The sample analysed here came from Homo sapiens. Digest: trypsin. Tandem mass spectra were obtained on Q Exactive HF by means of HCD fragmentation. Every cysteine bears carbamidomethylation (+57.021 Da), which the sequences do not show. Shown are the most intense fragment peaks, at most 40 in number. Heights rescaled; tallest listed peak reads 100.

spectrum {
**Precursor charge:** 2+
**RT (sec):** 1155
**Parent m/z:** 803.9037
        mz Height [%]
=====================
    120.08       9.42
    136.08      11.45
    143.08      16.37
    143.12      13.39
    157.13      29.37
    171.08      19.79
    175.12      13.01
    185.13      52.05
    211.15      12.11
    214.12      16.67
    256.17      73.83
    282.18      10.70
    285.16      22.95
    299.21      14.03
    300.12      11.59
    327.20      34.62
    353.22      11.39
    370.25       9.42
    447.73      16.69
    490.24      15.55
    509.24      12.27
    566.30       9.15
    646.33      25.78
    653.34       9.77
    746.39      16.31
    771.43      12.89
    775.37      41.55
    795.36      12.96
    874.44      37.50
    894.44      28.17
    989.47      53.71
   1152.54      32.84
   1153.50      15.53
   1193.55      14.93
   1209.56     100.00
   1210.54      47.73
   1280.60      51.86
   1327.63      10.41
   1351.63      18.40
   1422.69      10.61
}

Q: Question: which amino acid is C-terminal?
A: Arginine, symbol R.

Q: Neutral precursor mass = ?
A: It is 1605.793 Da, since (m/z − 1.00728) × 2 gives that value.

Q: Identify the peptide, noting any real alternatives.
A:
- ALAAAGYDVEK[+27.9949]NNSR (0.90)

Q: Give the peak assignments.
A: 136.08 is imm(Y) | 143.08 is int(AA) | 157.13 is a2+ | 175.12 is y1+ | 185.13 is b2+ | 214.12 is int(AAA) | 256.17 is b3+ | 299.21 is a4+ | 327.20 is b4+ | 490.24 is y4+ | 646.33 is y5+ | 775.37 is y6+ | 874.44 is y7+ | 989.47 is y8+ | 1152.54 is y9+ | 1209.56 is y10+ | 1280.60 is y11+ | 1327.63 is b13-H2O+ | 1351.63 is y12+

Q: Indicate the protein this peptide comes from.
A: Histone H1.4 (H1-4, P10412), residues 65 to 79 (shared; other genes: 4).